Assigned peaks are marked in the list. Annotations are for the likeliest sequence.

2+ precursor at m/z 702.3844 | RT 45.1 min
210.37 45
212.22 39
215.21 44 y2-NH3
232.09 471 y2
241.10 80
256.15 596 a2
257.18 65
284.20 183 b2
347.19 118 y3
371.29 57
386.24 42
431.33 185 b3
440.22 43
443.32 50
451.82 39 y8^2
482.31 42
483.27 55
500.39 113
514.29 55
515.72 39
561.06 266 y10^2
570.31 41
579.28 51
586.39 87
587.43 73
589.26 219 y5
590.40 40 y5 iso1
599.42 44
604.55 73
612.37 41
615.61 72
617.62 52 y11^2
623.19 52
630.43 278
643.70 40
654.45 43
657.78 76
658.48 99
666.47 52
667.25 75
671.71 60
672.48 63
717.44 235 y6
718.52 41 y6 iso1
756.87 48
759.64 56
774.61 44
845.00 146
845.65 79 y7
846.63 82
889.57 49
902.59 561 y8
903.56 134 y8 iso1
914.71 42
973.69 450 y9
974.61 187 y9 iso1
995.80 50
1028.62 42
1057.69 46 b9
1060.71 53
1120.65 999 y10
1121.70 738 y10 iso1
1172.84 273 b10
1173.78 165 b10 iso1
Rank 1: [+57.0215]-LIFAGKQLEDGR
ID confidence: medium
Lower-ranked matches: none found
Measured neutral mass: 1402.754 Da

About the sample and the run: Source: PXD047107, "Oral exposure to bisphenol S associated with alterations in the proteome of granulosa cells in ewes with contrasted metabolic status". Species: Ovis aries. The proteins were cleaved with trypsin. Data were collected on LTQ Orbitrap Velos. Fragments were measured at unit resolution, so match them within 0.5 m/z.